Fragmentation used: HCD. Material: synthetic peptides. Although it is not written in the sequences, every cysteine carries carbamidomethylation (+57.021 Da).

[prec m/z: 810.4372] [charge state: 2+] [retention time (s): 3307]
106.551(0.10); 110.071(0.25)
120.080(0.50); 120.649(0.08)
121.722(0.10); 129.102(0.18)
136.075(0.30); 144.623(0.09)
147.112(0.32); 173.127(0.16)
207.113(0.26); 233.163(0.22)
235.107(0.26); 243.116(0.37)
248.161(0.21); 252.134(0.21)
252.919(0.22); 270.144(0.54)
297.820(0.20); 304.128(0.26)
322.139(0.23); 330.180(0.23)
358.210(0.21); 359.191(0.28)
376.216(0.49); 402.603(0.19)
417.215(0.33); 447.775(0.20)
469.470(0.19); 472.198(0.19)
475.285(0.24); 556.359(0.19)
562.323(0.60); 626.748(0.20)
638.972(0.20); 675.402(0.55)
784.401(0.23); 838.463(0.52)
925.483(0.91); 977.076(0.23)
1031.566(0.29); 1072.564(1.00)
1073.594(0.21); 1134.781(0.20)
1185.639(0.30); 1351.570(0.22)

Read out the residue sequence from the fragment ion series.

Precursor: m/z 810.4372; charge: 2+; neutral mass: 1618.860 Da.

y ions: C-terminus first, starting mass water plus a proton (19.018):
y1 147.112: +128.094 = K
y2 248.161: +101.049 = T
y3 376.216: +128.055 = Q
y4 475.285: +99.069 = V
y5 562.323: +87.038 = S
y6 675.402: +113.079 = L/I
y7 838.463: +163.061 = Y
y8 925.483: +87.020 = S
y9 1072.564: +147.081 = F
y10 1185.639: +113.075 = L/I
From the end of the y ladder to the whole peptide (MH+): 434.23 = a gap, left open

Result: {434.23}LFSYLSVQTK, incomplete where a mass is shown. Read L as L or I.

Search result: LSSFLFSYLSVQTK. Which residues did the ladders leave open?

Gap 434.23 -> LSSF (434.217)
Its calculated mass is 1618.861 Da, and the precursor gives 1618.860.

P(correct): 99%
Explained peaks: immonium F at 120.080, y1-H2O at 129.102, immonium Y at 136.075, y1 at 147.112, a2 at 173.127, SF-CO internal at 207.113, SF internal at 235.107, y2 at 248.161, b3-H2O at 270.144, SSF-H2O internal at 304.128, SSF internal at 322.139, y3-H2O at 358.210, y3-NH3 at 359.191, y3 at 376.216, b4-H2O at 417.215, y4 at 475.285, y5 at 562.323, y6 at 675.402, y7 at 838.463, y8 at 925.483, y9 at 1072.564, y10 at 1185.639